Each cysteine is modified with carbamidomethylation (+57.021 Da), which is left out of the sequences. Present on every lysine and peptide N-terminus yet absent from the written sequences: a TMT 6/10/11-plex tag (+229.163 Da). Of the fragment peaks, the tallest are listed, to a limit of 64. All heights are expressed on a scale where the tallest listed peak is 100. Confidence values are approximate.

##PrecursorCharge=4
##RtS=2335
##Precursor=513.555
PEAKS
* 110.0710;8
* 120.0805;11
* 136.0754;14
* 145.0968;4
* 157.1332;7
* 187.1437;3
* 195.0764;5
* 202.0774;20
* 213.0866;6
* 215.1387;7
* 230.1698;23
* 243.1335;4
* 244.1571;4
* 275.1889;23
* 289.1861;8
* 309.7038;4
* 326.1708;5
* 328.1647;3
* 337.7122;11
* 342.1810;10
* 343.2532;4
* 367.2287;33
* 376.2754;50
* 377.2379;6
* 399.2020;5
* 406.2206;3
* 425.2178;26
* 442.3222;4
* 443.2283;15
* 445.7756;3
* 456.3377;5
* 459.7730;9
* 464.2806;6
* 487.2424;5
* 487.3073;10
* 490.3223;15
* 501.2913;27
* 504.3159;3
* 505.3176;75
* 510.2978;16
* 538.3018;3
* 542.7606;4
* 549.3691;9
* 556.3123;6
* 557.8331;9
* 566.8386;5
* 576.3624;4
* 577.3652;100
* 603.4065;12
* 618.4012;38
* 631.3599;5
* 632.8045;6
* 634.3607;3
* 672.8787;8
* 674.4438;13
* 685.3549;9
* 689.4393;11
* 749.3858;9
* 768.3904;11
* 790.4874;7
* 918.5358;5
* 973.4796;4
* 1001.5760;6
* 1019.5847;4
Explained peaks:
y1 +K	376.2754
y2 +E	505.3176
y3 +L	618.4012
y3++	309.7038
y4 +A	689.4393
y5 +T	790.4874
b1 +H	367.2287
b2 +P	464.2806
b3 +L	577.3652
b3++	289.1861
b4++ +P	337.7122
b6 +PF	918.5358
b6++	459.7730
b7 +T	1019.5847
b7++	510.2978
b8++ +L	566.8386
b9++ +E	631.3599
y2-H2O	487.3073
y2-H2O++	244.1571
b5-H2O++	377.2379
b7-H2O	1001.5760
b7-H2O++	501.2913
b8-H2O++	557.8331
b10-H2O++	672.8787
a3	549.3691
int(TL-CO)	187.1437
int(TL)	215.1387
int(LE)	243.1335
int(PPF)	342.1810
int(PPFT)	443.2283
int(PPFTL)	556.3123
int(PPFTLE)	685.3549
imm. H	110.0710
imm. F	120.0805
cleaved tag	230.1698
Hits: {"HPLPPFTLETALEK": "99%"}
Modified residues: only the fixed ones
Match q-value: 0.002
Measured neutral mass: 2050.191 Da

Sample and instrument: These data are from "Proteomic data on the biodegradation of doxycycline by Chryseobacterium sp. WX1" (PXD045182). The biological source of the sample is Chryseobacterium sp. P567. Sample conditions: strain: WX1; material: cells; time: 24 h; medium: doxycycline degradation medium. Peptides were generated by digestion with trypsin. Acquisition details: instrument Orbitrap Exploris 480, fragmentation HCD.